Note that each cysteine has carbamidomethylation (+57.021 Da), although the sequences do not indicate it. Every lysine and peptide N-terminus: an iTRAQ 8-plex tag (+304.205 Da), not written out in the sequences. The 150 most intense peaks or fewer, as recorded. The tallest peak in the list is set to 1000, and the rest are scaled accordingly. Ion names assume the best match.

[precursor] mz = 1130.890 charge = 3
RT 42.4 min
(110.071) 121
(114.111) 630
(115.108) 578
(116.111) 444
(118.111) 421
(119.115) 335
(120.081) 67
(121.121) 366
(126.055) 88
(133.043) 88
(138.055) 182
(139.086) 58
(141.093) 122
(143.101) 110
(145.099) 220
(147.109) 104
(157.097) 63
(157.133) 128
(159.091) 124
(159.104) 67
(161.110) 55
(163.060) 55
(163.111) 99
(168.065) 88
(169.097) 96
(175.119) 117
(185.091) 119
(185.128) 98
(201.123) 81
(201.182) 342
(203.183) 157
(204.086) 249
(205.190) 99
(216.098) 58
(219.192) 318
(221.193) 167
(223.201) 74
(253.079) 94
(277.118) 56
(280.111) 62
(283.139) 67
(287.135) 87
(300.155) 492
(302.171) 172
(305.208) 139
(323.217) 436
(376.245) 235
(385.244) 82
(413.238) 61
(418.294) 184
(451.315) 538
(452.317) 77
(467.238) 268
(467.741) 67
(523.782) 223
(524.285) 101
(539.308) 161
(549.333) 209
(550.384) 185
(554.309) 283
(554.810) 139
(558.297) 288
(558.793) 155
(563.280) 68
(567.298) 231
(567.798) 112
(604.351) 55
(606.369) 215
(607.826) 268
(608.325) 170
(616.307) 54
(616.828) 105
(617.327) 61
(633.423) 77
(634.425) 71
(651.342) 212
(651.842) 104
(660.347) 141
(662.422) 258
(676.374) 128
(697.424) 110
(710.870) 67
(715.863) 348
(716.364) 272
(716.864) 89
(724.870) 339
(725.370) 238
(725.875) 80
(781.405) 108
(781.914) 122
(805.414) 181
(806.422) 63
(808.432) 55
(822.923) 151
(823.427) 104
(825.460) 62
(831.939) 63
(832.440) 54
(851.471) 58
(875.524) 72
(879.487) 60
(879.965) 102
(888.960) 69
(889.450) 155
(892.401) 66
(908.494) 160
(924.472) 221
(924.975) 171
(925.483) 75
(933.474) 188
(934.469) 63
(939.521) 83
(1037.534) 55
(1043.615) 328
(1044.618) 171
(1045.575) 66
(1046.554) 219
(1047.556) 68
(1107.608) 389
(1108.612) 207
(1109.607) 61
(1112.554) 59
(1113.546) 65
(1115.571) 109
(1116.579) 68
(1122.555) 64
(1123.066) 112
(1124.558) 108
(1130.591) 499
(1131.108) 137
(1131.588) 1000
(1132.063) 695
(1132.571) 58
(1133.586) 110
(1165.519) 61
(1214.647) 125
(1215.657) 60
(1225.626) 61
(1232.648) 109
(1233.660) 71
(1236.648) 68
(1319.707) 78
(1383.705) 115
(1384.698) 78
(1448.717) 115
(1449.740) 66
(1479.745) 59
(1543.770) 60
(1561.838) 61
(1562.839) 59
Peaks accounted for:
| m/z | ion |
|---|---|
| 451.32 | y1 |
| 550.38 | y2 |
| 697.42 | y3 |
| 413.24 | y4++ |
| 939.52 | y5 |
| 1107.61 | y7 |
| 554.31 | y7++ |
| 1236.65 | y8 |
| 1383.71 | y9 |
| 1543.77 | y10 |
| 376.25 | b1 |
| 539.31 | b2 |
| 676.37 | b3 |
| 805.41 | b4 |
| 933.47 | b5 |
| 467.24 | b5++ |
| 1046.55 | b6 |
| 523.78 | b6++ |
| 1133.59 | b7 |
| 567.30 | b7++ |
| 1232.65 | b8 |
| 616.83 | b8++ |
| 1319.71 | b9 |
| 660.35 | b9++ |
| 1448.72 | b10 |
| 724.87 | b10++ |
| 1561.84 | b11 |
| 781.41 | b11++ |
| 831.94 | b12++ |
| 888.96 | b13++ |
| 924.47 | b14++ |
| 633.42 | y3-CH4SO |
| 875.52 | y5-CH4SO |
| 1043.62 | y7-CH4SO |
| 1479.75 | y10-CH4SO |
| 1115.57 | b7-H2O |
| 558.30 | b7-H2O++ |
| 1214.65 | b8-H2O |
| 607.83 | b8-H2O++ |
| 651.34 | b9-H2O++ |
| 715.86 | b10-H2O++ |
| 822.92 | b12-H2O++ |
| 879.97 | b13-H2O++ |
| 169.10 | int(PA) |
| 201.12 | int(LS) |
| 216.10 | int(TN) |
| 277.12 | int(FE) |
| 283.14 | int(PAN) |
| 287.14 | int(TNA) |
| 110.07 | imm. H |
| 133.04 | imm. C(cam) |
| 114.11 | reporter ion |
| 115.11 | reporter ion |
| 116.11 | reporter ion |
| 118.11 | reporter ion |
| 119.12 | reporter ion |
| 121.12 | reporter ion |
| 452.32 | y1 isotope |
| 467.74 | b5++ isotope |
| 524.29 | b6++ isotope |
| 554.81 | y7++ isotope |
| 567.80 | b7++ isotope |
| 608.33 | b8-H2O++ isotope |
| 617.33 | b8++ isotope |
| 651.84 | b9-H2O++ isotope |
| 716.36 | b10-H2O++ isotope |
| 716.86 | b10-H2O++ 2nd isotope |
| 725.37 | b10++ isotope |
| 725.88 | b10++ 2nd isotope |
| 806.42 | b4 isotope |
| 823.43 | b12-H2O++ isotope |
| 832.44 | b12++ isotope |
| 924.98 | b14++ isotope |
| 925.48 | b14++ 2nd isotope |
| 934.47 | b5 isotope |
| 1044.62 | y7-CH4SO isotope |
| 1047.56 | b6 isotope |
| 1108.61 | y7 isotope |
| 1109.61 | y7 2nd isotope |
| 1116.58 | b7-H2O isotope |
| 1215.66 | b8-H2O isotope |
| 1233.66 | b8 isotope |
| 1384.70 | y9 isotope |
| 1562.84 | b11 isotope |
Best match: AYHEQLSVSEITNACFEPANQM(+15.99)VK
Est. probability: 90%
Next best: none found
Mods: oxidation on M22 | Calculated monoisotopic mass: 3389.6845 Da | Explained intensity: 58% | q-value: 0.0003 | Measured neutral mass: 3389.648 Da

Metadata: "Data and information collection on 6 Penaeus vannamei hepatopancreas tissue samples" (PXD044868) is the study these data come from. In terms of species, the sample is from Penaeus vannamei. Recorded for this sample: material: hepatopancreas; treatment: white spot syndrome virus infection; time: 12 h post infection. Proteolysis was carried out with trypsin. Instrument: Q Exactive HF.